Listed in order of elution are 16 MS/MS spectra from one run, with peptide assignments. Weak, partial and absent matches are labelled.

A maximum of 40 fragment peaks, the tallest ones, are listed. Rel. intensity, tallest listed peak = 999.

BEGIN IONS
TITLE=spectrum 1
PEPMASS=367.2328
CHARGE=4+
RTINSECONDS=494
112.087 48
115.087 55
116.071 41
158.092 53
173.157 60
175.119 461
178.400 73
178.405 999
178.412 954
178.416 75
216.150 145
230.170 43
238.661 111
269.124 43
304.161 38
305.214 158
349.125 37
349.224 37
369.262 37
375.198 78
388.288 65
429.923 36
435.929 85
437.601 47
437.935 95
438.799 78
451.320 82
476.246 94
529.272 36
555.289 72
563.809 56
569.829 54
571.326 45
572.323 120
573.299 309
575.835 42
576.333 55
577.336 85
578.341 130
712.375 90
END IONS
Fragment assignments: 112.087 -> R-NH3 immonium, 158.092 -> y1-NH3+, 175.119 -> y1+, 304.161 -> y2+, 305.214 -> whole tag, 369.262 -> b1++, 375.198 -> y3+, 438.799 -> b2-NH3++, 476.246 -> y4+, 555.289 -> y5-H2O+, 573.299 -> y5+, 712.375 -> y6-NH3+
Match: (tmtpro)-K(tmtpro)RPTAER
Confidence: very strong
Chemical formula: C51[13C]14H114N16[15N]4O17
Mass error: -0.1 ppm
Matched intensity: 29%
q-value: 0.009
Neutral mass: 1464.902 Da

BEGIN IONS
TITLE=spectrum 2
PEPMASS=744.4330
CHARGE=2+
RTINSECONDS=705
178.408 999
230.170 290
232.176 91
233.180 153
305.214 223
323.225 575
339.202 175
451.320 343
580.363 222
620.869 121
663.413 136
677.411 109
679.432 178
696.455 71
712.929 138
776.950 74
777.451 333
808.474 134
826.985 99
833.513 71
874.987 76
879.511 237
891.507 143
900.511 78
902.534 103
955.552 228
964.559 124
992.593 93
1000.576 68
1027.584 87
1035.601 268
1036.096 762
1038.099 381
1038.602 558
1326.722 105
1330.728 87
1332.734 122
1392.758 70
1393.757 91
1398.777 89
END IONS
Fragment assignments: no assignments
Match: no confident match
Neutral mass: 1486.851 Da

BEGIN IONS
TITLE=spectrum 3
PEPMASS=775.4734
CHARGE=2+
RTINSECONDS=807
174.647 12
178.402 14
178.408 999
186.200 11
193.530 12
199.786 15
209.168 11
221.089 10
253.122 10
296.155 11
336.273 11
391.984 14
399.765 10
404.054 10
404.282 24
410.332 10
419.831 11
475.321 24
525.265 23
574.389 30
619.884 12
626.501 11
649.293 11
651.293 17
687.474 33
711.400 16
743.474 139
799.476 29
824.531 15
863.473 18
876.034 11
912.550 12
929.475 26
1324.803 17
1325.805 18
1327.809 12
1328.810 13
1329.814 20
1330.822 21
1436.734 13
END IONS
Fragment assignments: 404.282 -> b1+, 475.321 -> b2+, 574.389 -> b3+, 687.474 -> b4+, 743.474 -> precursor-CH4SO++, 799.476 -> y4-CH4SO+, 824.531 -> b5+, 863.473 -> y4+
Match: (tmtpro)-VAVIHQM(ox)K(tmtpro)
Confidence: moderate
Neutral mass: 1548.932 Da

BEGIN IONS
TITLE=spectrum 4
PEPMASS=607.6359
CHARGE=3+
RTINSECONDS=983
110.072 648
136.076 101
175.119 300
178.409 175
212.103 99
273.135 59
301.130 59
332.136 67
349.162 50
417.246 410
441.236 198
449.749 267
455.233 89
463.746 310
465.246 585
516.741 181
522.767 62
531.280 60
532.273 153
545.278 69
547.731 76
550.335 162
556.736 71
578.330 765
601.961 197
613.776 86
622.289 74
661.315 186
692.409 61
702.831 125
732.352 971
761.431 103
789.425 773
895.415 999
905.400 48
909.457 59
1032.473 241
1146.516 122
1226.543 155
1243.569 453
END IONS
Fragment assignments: 175.119 -> y1+, 465.246 -> b1+, 550.335 -> a2+, 578.330 -> b2+, 601.961 -> precursor-NH3+++, 613.776 -> y12-NH3++, 622.289 -> y12++, 1146.516 -> y11+, 1226.543 -> y12-NH3+, 1243.569 -> y12+
Match: (tmtpro)-C(cam)LPGC(cam)GATLDPAER
Confidence: very weak
Competing matches: (tmtpro)-C(cam)PLGC(cam)GATLDPAER, very weak
Two adjacent residues could be the other way round.
Neutral mass: 1819.886 Da

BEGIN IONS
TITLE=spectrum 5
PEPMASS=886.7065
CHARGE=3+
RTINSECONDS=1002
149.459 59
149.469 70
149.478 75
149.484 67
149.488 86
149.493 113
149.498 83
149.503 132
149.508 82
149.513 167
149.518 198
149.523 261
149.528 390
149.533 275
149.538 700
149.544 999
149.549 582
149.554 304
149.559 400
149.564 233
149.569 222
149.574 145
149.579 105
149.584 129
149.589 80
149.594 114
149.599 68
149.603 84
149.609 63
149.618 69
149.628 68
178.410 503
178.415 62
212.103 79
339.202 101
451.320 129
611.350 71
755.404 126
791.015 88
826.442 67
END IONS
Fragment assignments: no assignments
Match: no confident match
Neutral mass: 2657.098 Da

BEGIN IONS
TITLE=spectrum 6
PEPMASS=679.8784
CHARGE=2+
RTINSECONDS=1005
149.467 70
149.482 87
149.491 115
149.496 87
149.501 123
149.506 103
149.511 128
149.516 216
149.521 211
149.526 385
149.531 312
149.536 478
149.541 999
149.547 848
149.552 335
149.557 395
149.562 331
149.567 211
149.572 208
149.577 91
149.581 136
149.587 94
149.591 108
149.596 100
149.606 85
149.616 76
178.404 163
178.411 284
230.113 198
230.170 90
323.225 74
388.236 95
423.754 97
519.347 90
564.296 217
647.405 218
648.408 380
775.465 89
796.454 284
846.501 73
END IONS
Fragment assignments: no assignments
Match: no peptide assigned
Neutral mass: 1357.742 Da

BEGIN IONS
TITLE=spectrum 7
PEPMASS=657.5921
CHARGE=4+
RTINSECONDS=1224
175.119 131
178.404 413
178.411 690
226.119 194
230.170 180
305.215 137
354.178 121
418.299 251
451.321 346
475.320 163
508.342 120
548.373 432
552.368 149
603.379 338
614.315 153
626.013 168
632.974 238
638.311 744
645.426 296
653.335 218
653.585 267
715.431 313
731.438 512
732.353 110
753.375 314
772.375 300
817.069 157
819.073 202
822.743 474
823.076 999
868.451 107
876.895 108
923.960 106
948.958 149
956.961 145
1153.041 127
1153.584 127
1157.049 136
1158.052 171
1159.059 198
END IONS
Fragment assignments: no assignments
Match: not identified
Neutral mass: 2626.339 Da

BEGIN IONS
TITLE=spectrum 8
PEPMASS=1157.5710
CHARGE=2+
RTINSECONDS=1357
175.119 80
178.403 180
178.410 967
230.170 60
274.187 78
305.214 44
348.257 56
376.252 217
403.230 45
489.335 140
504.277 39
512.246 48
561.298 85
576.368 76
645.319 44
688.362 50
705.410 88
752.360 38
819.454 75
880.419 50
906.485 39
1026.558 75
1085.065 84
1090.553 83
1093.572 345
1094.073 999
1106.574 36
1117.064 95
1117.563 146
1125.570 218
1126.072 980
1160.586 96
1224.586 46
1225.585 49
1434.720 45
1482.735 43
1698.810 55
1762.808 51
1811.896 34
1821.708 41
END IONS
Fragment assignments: no assignments
Match: unassigned
Neutral mass: 2313.127 Da

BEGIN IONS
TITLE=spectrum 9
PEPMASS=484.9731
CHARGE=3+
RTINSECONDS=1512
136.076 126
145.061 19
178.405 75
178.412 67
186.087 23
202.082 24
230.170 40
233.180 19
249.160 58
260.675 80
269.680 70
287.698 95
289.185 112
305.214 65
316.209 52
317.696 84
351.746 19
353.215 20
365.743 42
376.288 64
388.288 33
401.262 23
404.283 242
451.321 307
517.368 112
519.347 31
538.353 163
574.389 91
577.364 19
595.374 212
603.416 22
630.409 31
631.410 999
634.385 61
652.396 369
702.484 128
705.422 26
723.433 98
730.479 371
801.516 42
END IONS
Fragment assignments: no assignments
Match: unidentified
Neutral mass: 1451.897 Da

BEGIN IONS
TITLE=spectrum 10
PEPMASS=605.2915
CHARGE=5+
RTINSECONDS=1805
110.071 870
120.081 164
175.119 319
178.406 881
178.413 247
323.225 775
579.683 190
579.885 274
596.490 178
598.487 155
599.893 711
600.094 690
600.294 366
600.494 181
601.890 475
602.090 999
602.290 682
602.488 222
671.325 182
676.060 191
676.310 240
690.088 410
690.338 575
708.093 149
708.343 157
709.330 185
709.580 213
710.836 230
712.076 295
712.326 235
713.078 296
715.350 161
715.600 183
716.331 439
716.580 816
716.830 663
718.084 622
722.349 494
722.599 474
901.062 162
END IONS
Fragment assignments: no assignments
Match: no peptide assigned
Neutral mass: 3021.421 Da

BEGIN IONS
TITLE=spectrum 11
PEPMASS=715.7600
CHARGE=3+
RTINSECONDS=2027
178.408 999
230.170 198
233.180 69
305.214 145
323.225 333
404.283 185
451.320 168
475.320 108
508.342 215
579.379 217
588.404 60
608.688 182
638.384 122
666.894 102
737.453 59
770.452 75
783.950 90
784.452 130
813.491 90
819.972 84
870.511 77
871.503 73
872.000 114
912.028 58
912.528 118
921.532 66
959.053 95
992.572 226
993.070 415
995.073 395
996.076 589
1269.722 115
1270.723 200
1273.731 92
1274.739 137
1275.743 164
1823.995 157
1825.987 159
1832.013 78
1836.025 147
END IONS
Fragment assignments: no assignments
Match: unknown
Neutral mass: 2144.258 Da

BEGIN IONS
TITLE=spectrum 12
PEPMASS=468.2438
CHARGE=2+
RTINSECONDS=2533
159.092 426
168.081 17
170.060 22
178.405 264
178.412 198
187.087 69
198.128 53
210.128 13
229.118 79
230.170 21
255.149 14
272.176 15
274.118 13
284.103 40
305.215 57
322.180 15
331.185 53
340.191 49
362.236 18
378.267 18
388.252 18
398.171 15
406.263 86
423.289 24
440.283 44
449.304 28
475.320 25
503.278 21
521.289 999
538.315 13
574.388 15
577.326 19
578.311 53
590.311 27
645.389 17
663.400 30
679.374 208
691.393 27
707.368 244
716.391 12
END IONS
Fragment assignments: no assignments
Match: unassigned
Neutral mass: 934.473 Da

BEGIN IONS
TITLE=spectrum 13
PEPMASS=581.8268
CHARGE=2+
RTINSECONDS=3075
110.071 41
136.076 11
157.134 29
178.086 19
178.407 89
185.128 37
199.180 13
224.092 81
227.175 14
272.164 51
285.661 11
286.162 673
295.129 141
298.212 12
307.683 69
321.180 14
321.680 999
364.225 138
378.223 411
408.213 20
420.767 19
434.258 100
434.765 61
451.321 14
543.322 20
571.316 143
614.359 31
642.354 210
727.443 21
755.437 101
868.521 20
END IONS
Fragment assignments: no assignments
Match: no confident match
Neutral mass: 1161.639 Da

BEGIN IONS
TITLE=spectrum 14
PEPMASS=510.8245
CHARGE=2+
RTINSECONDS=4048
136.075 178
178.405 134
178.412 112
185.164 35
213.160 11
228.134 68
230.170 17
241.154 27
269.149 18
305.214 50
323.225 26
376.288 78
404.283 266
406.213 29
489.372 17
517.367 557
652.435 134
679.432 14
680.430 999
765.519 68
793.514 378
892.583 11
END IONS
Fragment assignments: no assignments
Match: no peptide assigned
Neutral mass: 1019.634 Da

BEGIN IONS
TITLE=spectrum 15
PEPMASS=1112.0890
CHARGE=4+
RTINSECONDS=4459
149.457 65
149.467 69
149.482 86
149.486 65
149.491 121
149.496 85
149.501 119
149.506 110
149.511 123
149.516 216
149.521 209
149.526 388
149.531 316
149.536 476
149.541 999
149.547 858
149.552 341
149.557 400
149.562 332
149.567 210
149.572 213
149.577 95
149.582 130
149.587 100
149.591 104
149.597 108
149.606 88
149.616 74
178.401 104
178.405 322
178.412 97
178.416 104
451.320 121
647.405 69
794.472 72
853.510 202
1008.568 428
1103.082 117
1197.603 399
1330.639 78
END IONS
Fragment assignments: no assignments
Match: unidentified
Neutral mass: 4444.327 Da

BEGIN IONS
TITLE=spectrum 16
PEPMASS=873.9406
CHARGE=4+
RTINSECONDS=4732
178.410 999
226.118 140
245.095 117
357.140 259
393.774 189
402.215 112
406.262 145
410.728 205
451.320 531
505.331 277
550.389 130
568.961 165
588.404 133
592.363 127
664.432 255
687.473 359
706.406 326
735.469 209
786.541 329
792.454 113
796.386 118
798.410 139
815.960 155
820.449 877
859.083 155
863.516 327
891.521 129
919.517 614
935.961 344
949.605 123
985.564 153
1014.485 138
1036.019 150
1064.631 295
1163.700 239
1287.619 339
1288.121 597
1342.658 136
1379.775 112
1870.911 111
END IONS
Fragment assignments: no assignments
Match: no reliable match
Neutral mass: 3491.733 Da

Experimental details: Sampled organism(s): Homo sapiens. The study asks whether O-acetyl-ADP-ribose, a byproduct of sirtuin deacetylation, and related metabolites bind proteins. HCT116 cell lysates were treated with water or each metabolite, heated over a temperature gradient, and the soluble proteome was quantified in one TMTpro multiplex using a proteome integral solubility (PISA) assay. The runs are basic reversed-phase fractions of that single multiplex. Sample conditions: strain: HCT116; material: cell lysate; extract: soluble fraction after 48-58 °C heat gradient; multiplexed treatments: water control, O-acetyl-ADP-ribose, ADP-ribose, nicotinamide, NAD, AMP (1 mM each). The protease used was trypsin. Spectra were acquired by HCD fragmentation; the instrument was Orbitrap Fusion Lumos.